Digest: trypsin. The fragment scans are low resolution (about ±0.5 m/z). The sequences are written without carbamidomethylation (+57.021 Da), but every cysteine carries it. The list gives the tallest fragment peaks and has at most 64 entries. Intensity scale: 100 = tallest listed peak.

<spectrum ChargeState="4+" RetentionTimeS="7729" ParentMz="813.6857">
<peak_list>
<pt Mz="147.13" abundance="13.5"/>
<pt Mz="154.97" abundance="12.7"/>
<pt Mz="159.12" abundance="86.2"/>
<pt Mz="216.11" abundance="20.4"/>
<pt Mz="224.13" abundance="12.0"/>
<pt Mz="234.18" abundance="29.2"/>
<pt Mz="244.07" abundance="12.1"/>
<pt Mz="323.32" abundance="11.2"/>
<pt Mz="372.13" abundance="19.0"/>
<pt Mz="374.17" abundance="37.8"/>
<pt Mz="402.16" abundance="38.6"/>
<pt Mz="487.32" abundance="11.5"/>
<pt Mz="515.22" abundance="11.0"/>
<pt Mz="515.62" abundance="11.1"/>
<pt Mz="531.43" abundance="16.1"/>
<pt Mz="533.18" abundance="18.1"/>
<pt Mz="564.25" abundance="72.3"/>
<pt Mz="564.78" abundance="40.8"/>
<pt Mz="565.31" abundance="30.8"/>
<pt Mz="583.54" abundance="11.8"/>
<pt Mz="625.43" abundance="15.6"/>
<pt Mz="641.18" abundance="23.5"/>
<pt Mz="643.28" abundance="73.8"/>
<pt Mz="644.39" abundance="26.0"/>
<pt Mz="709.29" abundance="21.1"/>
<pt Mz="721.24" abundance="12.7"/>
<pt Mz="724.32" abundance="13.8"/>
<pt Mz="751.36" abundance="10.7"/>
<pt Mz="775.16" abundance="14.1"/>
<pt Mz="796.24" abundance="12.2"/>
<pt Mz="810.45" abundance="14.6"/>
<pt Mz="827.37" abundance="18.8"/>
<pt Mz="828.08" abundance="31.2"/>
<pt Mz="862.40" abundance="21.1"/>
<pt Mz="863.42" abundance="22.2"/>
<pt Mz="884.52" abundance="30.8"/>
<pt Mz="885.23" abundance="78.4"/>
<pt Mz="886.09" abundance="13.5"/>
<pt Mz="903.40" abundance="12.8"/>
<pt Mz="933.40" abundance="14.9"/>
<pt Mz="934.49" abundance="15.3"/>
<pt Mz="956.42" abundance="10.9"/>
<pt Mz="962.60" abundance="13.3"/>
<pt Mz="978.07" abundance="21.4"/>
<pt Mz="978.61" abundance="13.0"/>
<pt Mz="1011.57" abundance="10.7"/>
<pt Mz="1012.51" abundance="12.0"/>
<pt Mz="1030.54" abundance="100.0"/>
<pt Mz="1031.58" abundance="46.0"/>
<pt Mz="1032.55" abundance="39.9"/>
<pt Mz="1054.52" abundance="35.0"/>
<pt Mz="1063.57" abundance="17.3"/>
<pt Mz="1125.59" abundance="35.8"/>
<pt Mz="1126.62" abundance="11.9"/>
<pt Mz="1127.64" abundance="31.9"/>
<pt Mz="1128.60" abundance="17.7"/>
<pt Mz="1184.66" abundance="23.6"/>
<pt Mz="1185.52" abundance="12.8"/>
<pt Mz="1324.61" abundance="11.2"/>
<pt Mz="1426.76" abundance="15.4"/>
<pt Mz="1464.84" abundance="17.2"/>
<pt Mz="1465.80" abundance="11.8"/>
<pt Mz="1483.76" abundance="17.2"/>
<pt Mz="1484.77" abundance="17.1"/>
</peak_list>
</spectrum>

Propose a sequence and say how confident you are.
SAGWKIPIGTLRPYLNWNGPPASLEEAVSK
Est. probability: 99%

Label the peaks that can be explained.
- y1, 147.13
- y2, 234.18
- y5, 533.18
- y8, 862.40
- y9, 933.40
- y10, 1030.54
- y11, 1127.64
- y11++, 564.25
- y12, 1184.66
- y14, 1484.77
- b3, 216.11
- b4, 402.16
- b6, 643.28
- b10, 1011.57
- b12++, 641.18
- b15++, 827.37
- b16++, 884.52
- b19+++, 709.29
- y10-H2O, 1012.51
- b6-H2O, 625.43
- a4, 374.17
- b6 M+1, 644.39
- y10 M+1, 1031.58
- y11 M+1, 1128.60
- y12 M+1, 1185.52

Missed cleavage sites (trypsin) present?
missed=1; after K5.